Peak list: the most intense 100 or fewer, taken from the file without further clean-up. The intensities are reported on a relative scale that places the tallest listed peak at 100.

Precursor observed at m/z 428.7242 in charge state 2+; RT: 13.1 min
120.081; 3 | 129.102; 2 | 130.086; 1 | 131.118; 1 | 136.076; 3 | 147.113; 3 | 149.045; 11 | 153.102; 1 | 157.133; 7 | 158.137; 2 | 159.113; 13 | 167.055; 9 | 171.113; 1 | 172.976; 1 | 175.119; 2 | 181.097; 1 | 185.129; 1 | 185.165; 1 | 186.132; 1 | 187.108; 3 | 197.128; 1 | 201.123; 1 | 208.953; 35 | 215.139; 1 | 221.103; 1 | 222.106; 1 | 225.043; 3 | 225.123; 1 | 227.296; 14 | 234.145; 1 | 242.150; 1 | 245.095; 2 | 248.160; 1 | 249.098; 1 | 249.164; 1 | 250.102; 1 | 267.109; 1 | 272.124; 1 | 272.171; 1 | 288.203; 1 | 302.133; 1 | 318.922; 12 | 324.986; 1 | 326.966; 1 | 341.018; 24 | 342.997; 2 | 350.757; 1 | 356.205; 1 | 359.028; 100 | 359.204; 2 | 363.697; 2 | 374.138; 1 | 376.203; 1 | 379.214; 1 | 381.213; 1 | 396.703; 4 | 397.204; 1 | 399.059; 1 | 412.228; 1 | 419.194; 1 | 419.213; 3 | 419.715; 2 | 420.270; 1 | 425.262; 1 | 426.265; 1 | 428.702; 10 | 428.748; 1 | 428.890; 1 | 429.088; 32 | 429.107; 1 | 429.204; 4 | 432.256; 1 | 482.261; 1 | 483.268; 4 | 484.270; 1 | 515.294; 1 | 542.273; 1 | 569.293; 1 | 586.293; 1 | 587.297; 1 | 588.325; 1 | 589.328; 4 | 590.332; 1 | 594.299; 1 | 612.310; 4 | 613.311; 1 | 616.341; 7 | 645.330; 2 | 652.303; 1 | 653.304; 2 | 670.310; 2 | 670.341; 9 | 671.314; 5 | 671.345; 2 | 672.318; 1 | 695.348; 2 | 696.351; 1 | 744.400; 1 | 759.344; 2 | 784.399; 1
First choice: SVTSTFSK [0.35] / another sequence or form [0.65]
Measured neutral mass: 855.434 Da
What each peak is: immonium F (120.081), y(1)-H2O (129.102), y(1)-NH3 (130.086), y(1) (147.113), a(2) (159.113), b(2) (187.108), y(2) (234.145), y(7)-H2O^2+ (376.203), y(3) (381.213), y(4) (482.261), y(5) (569.293), y(6)-NH3 (653.304), y(6) (670.341), y(6) iso1 (671.345)

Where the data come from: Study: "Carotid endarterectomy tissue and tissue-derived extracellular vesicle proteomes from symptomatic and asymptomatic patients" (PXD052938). organism=Homo sapiens. The digestion used trypsin. The instrument was Orbitrap Exploris 480, and the fragmentation method was HCD.